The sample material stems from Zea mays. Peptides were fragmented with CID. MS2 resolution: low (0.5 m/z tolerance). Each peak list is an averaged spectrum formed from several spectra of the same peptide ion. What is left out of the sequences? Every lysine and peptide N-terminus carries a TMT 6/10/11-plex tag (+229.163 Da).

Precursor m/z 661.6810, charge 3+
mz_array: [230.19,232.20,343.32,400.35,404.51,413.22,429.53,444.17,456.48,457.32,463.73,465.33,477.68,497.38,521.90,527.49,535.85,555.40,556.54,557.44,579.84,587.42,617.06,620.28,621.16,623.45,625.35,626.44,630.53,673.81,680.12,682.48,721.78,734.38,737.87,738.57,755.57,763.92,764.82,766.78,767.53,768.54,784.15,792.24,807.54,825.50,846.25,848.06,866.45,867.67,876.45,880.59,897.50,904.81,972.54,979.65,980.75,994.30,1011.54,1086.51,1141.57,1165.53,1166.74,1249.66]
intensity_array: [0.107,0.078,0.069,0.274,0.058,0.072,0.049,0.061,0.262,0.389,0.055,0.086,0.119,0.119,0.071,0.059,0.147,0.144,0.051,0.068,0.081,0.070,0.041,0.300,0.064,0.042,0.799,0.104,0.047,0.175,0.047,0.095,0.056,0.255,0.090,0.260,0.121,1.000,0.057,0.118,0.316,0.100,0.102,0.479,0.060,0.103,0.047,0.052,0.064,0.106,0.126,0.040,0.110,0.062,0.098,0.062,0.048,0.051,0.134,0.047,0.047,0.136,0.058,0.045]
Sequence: GPIQISFNYNYGPAGR, probability 99%
Chemical formula: C88[13C]4H136N23[15N]O25 | Calculated monoisotopic mass: 1982.0213 Da | Cleavages seen: 11 of 15 | Stretches of unproven order: G1-I3, P13-A14, G15-R16
Peak annotations:
  232.20 y2+
  400.35 y4+
  457.32 y5+
  620.28 y6+
  734.38 y7+
  897.50 y8+
  1011.54 y9+
  579.84 y10++
  623.45 y11++
  680.12 y12++
  497.38 b3+
  738.57 b5+
  825.50 b6+
  972.54 b7+
  1249.66 b9+
  682.48 b10++
  763.92 b11++
  792.24 b12++
  876.45 b14++
  1141.57 y10-NH3+
  807.54 b6-H2O+
  867.67 b14-H2O++
  625.35 b9++ or b4+
  621.16 y6+ isotope